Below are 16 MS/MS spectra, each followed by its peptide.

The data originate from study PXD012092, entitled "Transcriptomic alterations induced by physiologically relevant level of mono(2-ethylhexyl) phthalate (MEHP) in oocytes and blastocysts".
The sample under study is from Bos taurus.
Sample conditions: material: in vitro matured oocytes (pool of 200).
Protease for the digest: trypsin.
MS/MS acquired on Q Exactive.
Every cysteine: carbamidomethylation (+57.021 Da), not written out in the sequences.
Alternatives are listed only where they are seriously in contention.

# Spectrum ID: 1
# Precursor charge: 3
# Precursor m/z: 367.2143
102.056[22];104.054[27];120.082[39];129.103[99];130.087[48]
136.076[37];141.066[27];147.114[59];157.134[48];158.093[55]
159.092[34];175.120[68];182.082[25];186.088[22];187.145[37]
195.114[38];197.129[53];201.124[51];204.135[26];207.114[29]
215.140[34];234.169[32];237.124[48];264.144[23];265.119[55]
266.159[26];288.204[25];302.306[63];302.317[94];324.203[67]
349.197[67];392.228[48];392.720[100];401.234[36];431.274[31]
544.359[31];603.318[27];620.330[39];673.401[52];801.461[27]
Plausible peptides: {"NAIQEIQRK": "99%"}
Monoisotopic mass: 1098.6146 Da | Share of listed intensity explained: 36% | Cleavages seen: 6 of 8 | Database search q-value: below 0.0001 | From protein: Cullin-3 (CUL3, A0AAA9T669) | Location: 39-47 | Neutral mass: 1098.621 Da | Order not shown by the fragments: N1-A2, Q7-R8
Assigned peaks:
102.056  imm(E)
129.103  y1-H2O
130.087  y1-NH3
147.114  y1
158.093  a2
186.088  b2
392.228  y6-H2O++
392.720  y6-NH3++
401.234  y6++
431.274  y3
544.359  y4
673.401  y5
801.461  y6

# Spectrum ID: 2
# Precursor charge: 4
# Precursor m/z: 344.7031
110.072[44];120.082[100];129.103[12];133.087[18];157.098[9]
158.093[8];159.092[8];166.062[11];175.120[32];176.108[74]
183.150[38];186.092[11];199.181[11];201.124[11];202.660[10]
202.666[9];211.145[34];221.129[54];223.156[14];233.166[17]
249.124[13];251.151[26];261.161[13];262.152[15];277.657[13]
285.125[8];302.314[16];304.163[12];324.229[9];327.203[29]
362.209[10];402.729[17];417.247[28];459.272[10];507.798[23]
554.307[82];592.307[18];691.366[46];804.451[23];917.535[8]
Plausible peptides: {"IFTPLLHHIER": "99%"}
Monoisotopic mass: 1374.7772 Da | Share of listed intensity explained: 71% | Cleavages seen: 9 of 10 | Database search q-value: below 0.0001 | From protein: Glucose-6-phosphate 1-dehydrogenase (G6PD, A0AAA9SCJ6) | Location: 534-544 | Neutral mass: 1374.783 Da | Order not shown by the fragments: I1-F2
Assigned peaks:
110.072  imm(H)
120.082  imm(F)
158.093  y1-NH3
175.120  y1
183.150  int. PL-CO
211.145  int. PL
221.129  int. FT-CO
223.156  int. LH-CO
233.166  a2
249.124  int. FT
251.151  int. LH
261.161  b2
277.657  y4++
304.163  y2
324.229  int. PLL
362.209  b3
402.729  y6++
417.247  y3
459.272  y7++
507.798  y8++
554.307  y4
691.366  y5
804.451  y6
917.535  y7

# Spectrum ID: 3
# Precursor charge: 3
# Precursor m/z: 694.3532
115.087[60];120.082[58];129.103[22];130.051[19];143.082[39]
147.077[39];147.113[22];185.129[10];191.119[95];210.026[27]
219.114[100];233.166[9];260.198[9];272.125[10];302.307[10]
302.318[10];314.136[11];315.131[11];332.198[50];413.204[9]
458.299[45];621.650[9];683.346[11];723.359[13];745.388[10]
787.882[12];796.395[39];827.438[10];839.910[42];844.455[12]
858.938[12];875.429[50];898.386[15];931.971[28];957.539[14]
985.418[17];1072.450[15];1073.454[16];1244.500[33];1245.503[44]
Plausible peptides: {"AFLASPEHMNRPINGNGKQ": "90%"}
Monoisotopic mass: 2080.0272 Da | Share of listed intensity explained: 55% | Cleavages seen: 8 of 18 | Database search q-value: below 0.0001 | From protein: Glutathione S-transferase P (GSTP1, P28801) | Location: 192-210 | Neutral mass: 2080.038 Da | Order not shown by the fragments: A1-F2, P6-E7, H8-R11, P12-N16, G17-K18
Assigned peaks:
120.082  imm(F)
130.051  y1-NH3
147.077  y1
185.129  int. LA
191.119  a2
219.114  b2
314.136  int. SPE
332.198  b3
621.650  y17+++
683.346  y12++
787.882  y14-NH3++
796.395  y14++
827.438  y8
839.910  y15++
875.429  b16++
931.971  y17++

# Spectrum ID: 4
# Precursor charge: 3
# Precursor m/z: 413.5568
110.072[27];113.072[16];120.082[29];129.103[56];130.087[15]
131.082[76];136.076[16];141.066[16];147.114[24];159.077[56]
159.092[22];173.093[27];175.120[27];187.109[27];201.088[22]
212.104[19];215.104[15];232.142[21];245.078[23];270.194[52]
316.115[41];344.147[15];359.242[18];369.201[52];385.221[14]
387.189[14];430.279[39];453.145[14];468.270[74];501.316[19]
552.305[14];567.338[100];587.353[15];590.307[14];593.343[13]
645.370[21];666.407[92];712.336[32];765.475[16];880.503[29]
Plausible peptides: {"ASAEDVVVVHGR": "99%"}
Monoisotopic mass: 1237.6415 Da | Share of listed intensity explained: 63% | Cleavages seen: 9 of 11 | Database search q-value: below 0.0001 | From protein: Acetyl-CoA acyltransferase 1 (ACAA1, Q3ZC41) | Location: 33-44 | Neutral mass: 1237.649 Da | Order not shown by the fragments: A1-S2, A3-E4
Assigned peaks:
110.072  imm(H)
131.082  a2
141.066  b2-H2O
159.077  b2
173.093  int. AE-CO
175.120  y1
187.109  int. DV-CO
201.088  int. AE
212.104  b3-H2O
215.104  int. DV
232.142  y2
245.078  int. ED
316.115  int. AED
344.147  int. EDV
369.201  y3
468.270  y4
567.338  y5
666.407  y6
765.475  y7
880.503  y8

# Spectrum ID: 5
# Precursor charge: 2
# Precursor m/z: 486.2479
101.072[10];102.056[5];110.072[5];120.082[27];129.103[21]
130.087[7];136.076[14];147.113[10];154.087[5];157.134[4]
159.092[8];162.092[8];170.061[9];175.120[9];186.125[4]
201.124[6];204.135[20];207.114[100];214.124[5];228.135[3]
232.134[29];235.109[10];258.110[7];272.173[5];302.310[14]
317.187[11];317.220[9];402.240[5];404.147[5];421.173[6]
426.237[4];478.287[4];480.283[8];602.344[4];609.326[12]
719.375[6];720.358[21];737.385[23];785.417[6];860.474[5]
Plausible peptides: {"SFQEYLGK": "99%"}
Monoisotopic mass: 970.4760 Da | Share of listed intensity explained: 74% | Cleavages seen: 6 of 7 | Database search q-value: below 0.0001 | From protein: Guanine nucleotide-binding protein-like 1 (GNL1, A0A3Q1MEA6) | Location: 165-172 | Neutral mass: 970.481 Da | Order not shown by the fragments: S1-F2
Assigned peaks:
101.072  imm(Q)
102.056  imm(E)
120.082  imm(F)
129.103  y1-H2O
130.087  y1-NH3
136.076  imm(Y)
147.113  y1
186.125  y2-H2O
204.135  y2
207.114  a2
232.134  y4-NH3++
235.109  b2
258.110  int. QE
317.220  y3
421.173  int. QEY
480.283  y4
609.326  y5
719.375  y6-H2O
720.358  y6-NH3
737.385  y6

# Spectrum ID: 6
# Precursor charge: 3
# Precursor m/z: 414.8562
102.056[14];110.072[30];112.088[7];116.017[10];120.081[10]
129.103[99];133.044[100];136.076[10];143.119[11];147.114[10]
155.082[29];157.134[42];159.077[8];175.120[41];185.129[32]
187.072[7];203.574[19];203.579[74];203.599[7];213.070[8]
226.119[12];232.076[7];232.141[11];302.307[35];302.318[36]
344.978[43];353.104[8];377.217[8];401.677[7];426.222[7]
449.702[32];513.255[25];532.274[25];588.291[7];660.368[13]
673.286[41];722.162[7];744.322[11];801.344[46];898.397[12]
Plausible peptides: {"LACPGACSGHGR": "99%"}
Monoisotopic mass: 1241.5394 Da | Share of listed intensity explained: 47% | Cleavages seen: 9 of 11 | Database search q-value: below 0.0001 | From protein: Tenascin N (TNN, A0AAA9SVW5) | Location: 168-179 | Neutral mass: 1241.547 Da | Order not shown by the fragments: L1-A2, G9-H10
Assigned peaks:
110.072  imm(H)
112.088  imm(R-NH3)
133.044  imm(C(cam))
157.134  a2
175.120  y1
185.129  b2
226.119  int. PGA
232.141  y2
426.222  y4
449.702  y9++
513.255  y5
673.286  y6
744.322  y7
801.344  y8
898.397  y9

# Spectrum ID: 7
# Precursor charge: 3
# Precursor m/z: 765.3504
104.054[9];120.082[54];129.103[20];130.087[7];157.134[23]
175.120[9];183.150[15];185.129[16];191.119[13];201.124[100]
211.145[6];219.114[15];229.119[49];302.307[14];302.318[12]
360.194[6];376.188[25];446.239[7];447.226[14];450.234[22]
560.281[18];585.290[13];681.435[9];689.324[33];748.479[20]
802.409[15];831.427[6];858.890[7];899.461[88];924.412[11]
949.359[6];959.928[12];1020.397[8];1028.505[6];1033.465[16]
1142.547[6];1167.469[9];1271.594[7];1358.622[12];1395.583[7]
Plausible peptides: {"DIFAMDDKSENEPIENEAAR": "99%"}
Monoisotopic mass: 2293.0169 Da | Share of listed intensity explained: 77% | Cleavages seen: 14 of 19 | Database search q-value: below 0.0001 | Neutral mass: 2293.029 Da | Order not shown by the fragments: D1-I2, D6-K8, E17-A19
Assigned peaks:
104.054  imm(M)
120.082  imm(F)
175.120  y1
183.150  int. PI-CO
191.119  int. FA-CO
201.124  a2
211.145  int. PI
219.114  int. FA
229.119  b2
376.188  b3
446.239  y4
447.226  b4
450.234  y8++
560.281  y5
689.324  y6
802.409  y7
858.890  y15++
899.461  y8
924.412  y16++
959.928  y17++
1028.505  y9
1033.465  y18++
1142.547  y10
1271.594  y11
1358.622  y12
1395.583  b12

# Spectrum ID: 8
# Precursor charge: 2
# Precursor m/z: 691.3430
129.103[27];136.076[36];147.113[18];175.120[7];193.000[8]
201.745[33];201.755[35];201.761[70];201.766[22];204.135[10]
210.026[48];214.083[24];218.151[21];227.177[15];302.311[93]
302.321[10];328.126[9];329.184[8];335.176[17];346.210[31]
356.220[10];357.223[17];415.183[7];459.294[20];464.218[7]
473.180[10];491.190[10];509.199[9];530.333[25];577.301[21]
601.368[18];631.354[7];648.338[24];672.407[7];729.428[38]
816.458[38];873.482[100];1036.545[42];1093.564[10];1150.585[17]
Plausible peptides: {"GSSGGYGSGAAALQAK": "99%"}
Monoisotopic mass: 1380.6634 Da | Share of listed intensity explained: 52% | Cleavages seen: 13 of 15 | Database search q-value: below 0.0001 | From protein: WAS/WASL interacting protein family member 2 (WIPF2, E1B777) | Location: 69-84 | Neutral mass: 1380.671 Da | Order not shown by the fragments: G1-S3
Assigned peaks:
129.103  y1-H2O
136.076  imm(Y)
147.113  y1
214.083  b3-H2O
218.151  y2
328.126  b5-H2O
329.184  y3-NH3
346.210  y3
459.294  y4
491.190  b6-H2O
509.199  b6
530.333  y5
601.368  y6
672.407  y7
729.428  y8
816.458  y9
873.482  y10
1036.545  y11
1093.564  y12
1150.585  y13

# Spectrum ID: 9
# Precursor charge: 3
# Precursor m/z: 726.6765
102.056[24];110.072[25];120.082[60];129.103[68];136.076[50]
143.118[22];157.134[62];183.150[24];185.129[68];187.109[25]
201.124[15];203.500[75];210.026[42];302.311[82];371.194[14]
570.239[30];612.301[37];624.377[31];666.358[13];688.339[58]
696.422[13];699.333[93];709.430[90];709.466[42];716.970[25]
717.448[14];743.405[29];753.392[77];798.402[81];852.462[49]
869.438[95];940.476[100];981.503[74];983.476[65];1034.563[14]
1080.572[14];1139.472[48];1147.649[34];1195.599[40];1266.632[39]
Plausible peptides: {"MDKNASTFEDVAAVSSSYQK": "90%"}
Monoisotopic mass: 2176.9947 Da | Share of listed intensity explained: 37% | Cleavages seen: 6 of 19 | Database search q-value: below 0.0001 | From protein: Src substrate cortactin (CTTN, Q1RMR3) | Location: 317-336 | Neutral mass: 2177.008 Da | Order not shown by the fragments: M1-D10, S16-K20
Assigned peaks:
102.056  imm(E)
120.082  imm(F)
129.103  y1-H2O
136.076  imm(Y)
570.239  b10++
612.301  y5
699.333  y6
798.402  y7
869.438  y8
940.476  y9
1139.472  b10

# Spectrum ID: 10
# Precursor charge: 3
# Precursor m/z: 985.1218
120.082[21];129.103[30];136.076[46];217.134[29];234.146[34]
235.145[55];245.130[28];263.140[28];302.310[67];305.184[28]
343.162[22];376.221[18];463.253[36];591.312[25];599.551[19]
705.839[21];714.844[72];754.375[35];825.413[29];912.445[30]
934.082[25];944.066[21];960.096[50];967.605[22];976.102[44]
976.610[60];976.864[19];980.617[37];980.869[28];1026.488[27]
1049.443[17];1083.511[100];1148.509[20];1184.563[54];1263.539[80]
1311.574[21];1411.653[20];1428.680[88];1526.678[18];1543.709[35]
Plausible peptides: {"YVPGSASMGTTMAGVDPFTGNSAYQSAASK": "99%"}
Monoisotopic mass: 2952.3270 Da | Share of listed intensity explained: 63% | Cleavages seen: 15 of 29 | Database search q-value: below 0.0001 | From protein: Phospholipase A-2-activating protein (PLAA, A7Z055) | Location: 501-530 | Neutral mass: 2952.344 Da | Order not shown by the fragments: Y1-V2, P3-G14, P17-F18, S29-K30
Assigned peaks:
120.082  imm(F)
129.103  y1-H2O
136.076  imm(Y)
234.146  y2
235.145  a2
245.130  b2-H2O
263.140  b2
305.184  y3
343.162  int. AGVD
376.221  y4
463.253  y5
591.312  y6
705.839  y14-H2O++
714.844  y14++
754.375  y7
825.413  y8
912.445  y9
1026.488  y10
1083.511  y11
1184.563  y12
1311.574  b14
1411.653  y14-NH3
1428.680  y14
1526.678  y15-NH3
1543.709  y15

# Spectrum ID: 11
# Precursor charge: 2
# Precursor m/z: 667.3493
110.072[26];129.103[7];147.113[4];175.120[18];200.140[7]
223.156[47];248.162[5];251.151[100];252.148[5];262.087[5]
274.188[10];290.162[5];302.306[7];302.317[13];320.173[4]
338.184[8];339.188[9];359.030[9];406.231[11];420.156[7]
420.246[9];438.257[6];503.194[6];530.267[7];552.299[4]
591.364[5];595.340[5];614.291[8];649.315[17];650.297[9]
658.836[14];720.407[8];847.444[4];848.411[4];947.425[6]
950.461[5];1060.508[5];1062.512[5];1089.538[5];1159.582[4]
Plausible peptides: {"NIRDDEGFIVR": "99%"}
Monoisotopic mass: 1332.6786 Da | Share of listed intensity explained: 22% | Cleavages seen: 6 of 10 | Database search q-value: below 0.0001 | From protein: Unconventional myosin-VI (MYO6, E1BPK6) | Location: 570-580 | Neutral mass: 1332.684 Da | Order not shown by the fragments: N1-R3, G7-F8
Assigned peaks:
175.120  y1
200.140  a2
274.188  y2
591.364  y5
614.291  b5
658.836  prec-NH3++
720.407  y6
947.425  b8
950.461  y8
1060.508  b9
1089.538  y9-NH3
1159.582  b10

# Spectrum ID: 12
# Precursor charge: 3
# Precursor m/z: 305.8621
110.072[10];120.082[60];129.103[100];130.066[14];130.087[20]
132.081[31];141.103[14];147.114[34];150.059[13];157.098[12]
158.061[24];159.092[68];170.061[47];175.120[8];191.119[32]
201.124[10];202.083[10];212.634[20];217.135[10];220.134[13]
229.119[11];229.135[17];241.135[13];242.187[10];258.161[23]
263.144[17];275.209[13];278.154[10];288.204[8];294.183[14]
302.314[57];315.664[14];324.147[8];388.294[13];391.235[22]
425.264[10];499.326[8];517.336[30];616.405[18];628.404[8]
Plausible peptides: {"IWVELKK": "99%"}
Monoisotopic mass: 914.5589 Da | Share of listed intensity explained: 35% | Cleavages seen: 5 of 6 | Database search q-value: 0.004 | From protein: CCA tRNA nucleotidyltransferase 1, mitochondrial (TRNT1, A0A3Q1MPE4) | Location: 255-261 | Neutral mass: 914.564 Da | Order not shown by the fragments: I1-W2
Assigned peaks:
129.103  y1-H2O
130.087  y1-NH3
147.114  y1
159.092  imm(W)
275.209  y2
388.294  y3
499.326  y4-H2O
517.336  y4
616.405  y5

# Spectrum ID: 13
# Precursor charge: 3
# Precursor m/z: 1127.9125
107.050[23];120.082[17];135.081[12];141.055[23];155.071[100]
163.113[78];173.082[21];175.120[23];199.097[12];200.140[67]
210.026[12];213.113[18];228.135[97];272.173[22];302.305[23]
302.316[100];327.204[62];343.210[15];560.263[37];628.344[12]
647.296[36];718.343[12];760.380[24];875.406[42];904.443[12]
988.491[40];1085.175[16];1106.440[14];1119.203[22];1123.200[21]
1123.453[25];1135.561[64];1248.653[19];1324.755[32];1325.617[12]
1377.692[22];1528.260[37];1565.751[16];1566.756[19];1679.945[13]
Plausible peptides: {"NIVPLSLDSPTHAVCVLGMEIFLDISGCAPR": "90%"}
Monoisotopic mass: 3380.6931 Da | Share of listed intensity explained: 52% | Cleavages seen: 14 of 30 | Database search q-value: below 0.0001 | From protein: Protein-arginine deiminase (PADI6, A0AAA9TGP5) | Location: 5-35 | Neutral mass: 3380.716 Da | Order not shown by the fragments: N1-I2, P4-L17, G18-M19, G27-C28
Assigned peaks:
120.082  imm(F)
175.120  y1
200.140  a2
228.135  b2
272.173  y2
327.204  b3
343.210  y3
560.263  y5
647.296  y6
760.380  y7
875.406  y8
988.491  y9
1135.561  y10
1248.653  y11
1377.692  y12
1528.260  y28++
1565.751  y14
1566.756  y14 isotope

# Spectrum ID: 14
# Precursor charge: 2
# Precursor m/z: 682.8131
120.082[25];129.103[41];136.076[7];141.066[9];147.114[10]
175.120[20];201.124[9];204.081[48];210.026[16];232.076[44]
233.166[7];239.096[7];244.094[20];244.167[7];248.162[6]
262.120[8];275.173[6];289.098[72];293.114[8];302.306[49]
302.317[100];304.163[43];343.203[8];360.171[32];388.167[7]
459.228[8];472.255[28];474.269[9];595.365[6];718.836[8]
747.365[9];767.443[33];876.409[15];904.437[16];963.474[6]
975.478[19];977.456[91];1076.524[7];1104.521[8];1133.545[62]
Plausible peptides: {"CAGVTENTIDER": "99%"}
Monoisotopic mass: 1363.6038 Da | Share of listed intensity explained: 51% | Cleavages seen: 7 of 11 | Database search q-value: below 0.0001 | From protein: Kunitz-type protease inhibitor 2 (SPINT2, Q2KJ54) | Location: 88-99 | Neutral mass: 1363.612 Da | Order not shown by the fragments: C1-A2, N7-D10
Assigned peaks:
175.120  y1
201.124  int. VT
204.081  a2
232.076  b2
244.094  int. EN
289.098  b3
304.163  y2
360.171  a4
388.167  b4
747.365  y6
876.409  y7
977.456  y8
1076.524  y9
1133.545  y10

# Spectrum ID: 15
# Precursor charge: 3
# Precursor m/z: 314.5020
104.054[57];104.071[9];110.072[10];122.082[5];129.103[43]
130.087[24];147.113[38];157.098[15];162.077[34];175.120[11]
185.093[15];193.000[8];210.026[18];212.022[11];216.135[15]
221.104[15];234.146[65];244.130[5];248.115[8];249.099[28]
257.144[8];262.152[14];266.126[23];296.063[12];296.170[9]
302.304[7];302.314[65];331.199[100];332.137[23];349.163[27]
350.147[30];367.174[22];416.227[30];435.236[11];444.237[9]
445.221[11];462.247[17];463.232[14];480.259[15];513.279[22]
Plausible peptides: {"QHTIMPSK": "99%"}
Monoisotopic mass: 940.4800 Da | Share of listed intensity explained: 61% | Cleavages seen: 6 of 7 | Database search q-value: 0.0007 | From protein: S-methyl-5'-thioadenosine phosphorylase (MTAP, Q3MHF7) | Location: 64-71 | Neutral mass: 940.484 Da | Order not shown by the fragments: Q1-H2
Assigned peaks:
104.054  imm(M)
110.072  imm(H)
129.103  y1-H2O
130.087  y1-NH3
147.113  y1
157.098  y3-H2O++
185.093  int. PS
216.135  y2-H2O
234.146  y2
248.115  b2-H2O
249.099  b2-NH3
266.126  b2
331.199  y3
349.163  b3-H2O
350.147  b3-NH3
367.174  b3
463.232  b4-NH3
480.259  b4

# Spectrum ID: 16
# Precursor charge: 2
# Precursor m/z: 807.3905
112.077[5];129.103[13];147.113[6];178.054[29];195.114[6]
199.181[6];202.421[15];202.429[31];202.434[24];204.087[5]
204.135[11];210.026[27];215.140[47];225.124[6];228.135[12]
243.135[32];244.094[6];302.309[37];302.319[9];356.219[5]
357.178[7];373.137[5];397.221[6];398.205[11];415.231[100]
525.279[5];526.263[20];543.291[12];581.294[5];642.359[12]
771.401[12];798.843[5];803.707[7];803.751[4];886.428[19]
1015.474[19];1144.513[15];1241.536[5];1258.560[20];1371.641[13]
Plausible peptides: {"EILNEEDEVQPNGK": "99%"}
Monoisotopic mass: 1612.7580 Da | Share of listed intensity explained: 66% | Cleavages seen: 11 of 13 | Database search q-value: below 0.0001 | Neutral mass: 1612.766 Da | Order not shown by the fragments: E1-I2, P11-N12
Assigned peaks:
129.103  y1-H2O
147.113  y1
204.135  y2
215.140  a2
225.124  b2-H2O
228.135  int. LN
243.135  b2
244.094  int. NE
356.219  b3
357.178  int. LNE
373.137  int. NEE
397.221  y4-H2O
398.205  y4-NH3
415.231  y4
526.263  y5-NH3
543.291  y5
581.294  b5-H2O
642.359  y6
771.401  y7
886.428  y8
1015.474  y9
1144.513  y10
1241.536  y11-NH3
1258.560  y11
1371.641  y12